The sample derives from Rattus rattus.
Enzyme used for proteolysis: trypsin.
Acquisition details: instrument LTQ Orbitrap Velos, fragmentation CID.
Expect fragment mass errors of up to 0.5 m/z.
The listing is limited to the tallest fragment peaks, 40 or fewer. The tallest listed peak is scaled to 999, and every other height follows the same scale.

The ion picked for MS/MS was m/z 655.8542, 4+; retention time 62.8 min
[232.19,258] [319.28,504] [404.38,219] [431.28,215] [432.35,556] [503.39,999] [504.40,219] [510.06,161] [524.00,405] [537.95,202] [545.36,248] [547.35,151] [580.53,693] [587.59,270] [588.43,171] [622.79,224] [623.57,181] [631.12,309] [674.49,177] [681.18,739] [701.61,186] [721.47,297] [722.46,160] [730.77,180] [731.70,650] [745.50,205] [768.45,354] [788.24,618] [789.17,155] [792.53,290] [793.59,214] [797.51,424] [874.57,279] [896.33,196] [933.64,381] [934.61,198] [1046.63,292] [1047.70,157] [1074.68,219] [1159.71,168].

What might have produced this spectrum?
(itraq8)-VVPM(ox)ADIITPNQFEAELLSGR
Certainty: very high

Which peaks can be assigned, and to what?
503.39 -> b(2); 681.18 -> y(12)^2; 580.53 -> b(8)^2; 731.70 -> y(13)^2; 788.24 -> y(14)^2; 432.35 -> y(4); 319.28 -> y(3); 524.00 -> b(7)^2; 933.64 -> b(6); 631.12 -> b(9)^2; 1046.63 -> b(7); 874.57 -> y(8); 232.19 -> y(2); 545.36 -> y(5); 404.38 -> b(1); 504.40 -> b(2) isotope; 745.50 -> y(7); 934.61 -> b(6) isotope; 674.49 -> y(6); 1159.71 -> b(8); 1047.70 -> b(7) isotope